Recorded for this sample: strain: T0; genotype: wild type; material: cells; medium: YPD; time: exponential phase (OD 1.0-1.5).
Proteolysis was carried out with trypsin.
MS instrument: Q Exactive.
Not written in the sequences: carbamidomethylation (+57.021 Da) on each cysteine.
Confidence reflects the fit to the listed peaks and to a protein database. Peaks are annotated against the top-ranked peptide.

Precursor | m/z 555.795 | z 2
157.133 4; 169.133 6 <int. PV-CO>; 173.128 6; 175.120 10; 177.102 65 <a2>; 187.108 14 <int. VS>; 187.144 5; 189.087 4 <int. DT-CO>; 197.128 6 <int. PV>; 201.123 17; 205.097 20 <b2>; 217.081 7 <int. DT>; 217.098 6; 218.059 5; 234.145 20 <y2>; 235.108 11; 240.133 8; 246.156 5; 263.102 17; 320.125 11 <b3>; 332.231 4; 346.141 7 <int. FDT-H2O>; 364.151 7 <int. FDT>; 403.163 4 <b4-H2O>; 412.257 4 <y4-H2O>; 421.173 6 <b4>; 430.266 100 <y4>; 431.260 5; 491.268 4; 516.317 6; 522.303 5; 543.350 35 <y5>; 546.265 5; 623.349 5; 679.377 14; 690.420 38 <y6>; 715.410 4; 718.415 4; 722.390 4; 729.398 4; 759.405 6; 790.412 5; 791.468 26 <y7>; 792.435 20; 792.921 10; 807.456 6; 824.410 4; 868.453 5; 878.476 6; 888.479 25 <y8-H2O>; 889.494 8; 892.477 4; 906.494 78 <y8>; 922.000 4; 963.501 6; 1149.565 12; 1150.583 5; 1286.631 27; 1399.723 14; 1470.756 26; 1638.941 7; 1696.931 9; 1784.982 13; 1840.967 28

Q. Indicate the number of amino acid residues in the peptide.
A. The peptide has 10 residues.

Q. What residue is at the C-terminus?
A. Lysine, symbol K.

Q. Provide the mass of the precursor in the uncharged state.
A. 1109.575 Da, from (m/z − 1.00728) × 2.

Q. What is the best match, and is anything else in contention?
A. GFDTFLPVSK
Probability correct: 99%
Probably mixed in: FDLGSLLALHGEGSTEEKGKK [z=4] - b2 (263.10); y3 (332.23); y6 (718.42); y12 (1286.63); y13 (1399.72); y14 (1470.76); y16 (1696.93); y18 (1840.97)